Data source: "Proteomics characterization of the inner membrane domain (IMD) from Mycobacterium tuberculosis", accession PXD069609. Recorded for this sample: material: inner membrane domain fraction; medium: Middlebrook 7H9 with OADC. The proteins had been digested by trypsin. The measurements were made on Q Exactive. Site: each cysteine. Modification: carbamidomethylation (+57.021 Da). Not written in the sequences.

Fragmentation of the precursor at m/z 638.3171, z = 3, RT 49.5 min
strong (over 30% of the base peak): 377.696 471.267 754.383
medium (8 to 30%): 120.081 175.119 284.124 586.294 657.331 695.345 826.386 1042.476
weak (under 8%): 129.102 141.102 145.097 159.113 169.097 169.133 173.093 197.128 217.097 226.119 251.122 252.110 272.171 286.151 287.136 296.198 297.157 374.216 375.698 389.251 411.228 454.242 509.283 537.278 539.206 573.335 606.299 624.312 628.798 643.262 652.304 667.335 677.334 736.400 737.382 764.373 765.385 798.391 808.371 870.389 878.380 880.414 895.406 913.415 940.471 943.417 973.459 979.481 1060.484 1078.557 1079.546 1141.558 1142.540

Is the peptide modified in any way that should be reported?
No, there is none to report.

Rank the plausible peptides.
TANLHSAMFSVPADPAQR, firm, 99%

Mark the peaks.
120.081 immonium F, 141.102 internal PA-CO, 145.097 a2, 169.097 internal PA, 169.133 internal VP-CO, 173.093 b2, 175.119 y1, 197.128 internal VP, 284.124 internal PAD, 286.151 y2-NH3, 287.136 b3, 297.157 internal PAQ, 374.216 y3, 377.696 y7^2, 454.242 y4-NH3, 471.267 y4, 509.283 a5, 537.278 b5, 586.294 y5, 606.299 b6-H2O, 624.312 b6, 657.331 y6, 677.334 b7-H2O, 695.345 b7, 754.383 y7, 798.391 a8, 808.371 b8-H2O, 826.386 b8, 973.459 b9, 1042.476 b10-H2O, 1060.484 b10, 1141.558 b11-H2O, 1142.540 b11-NH3

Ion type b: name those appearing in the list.
b2, b3, b5, b6, b7, b8, b9 and b10.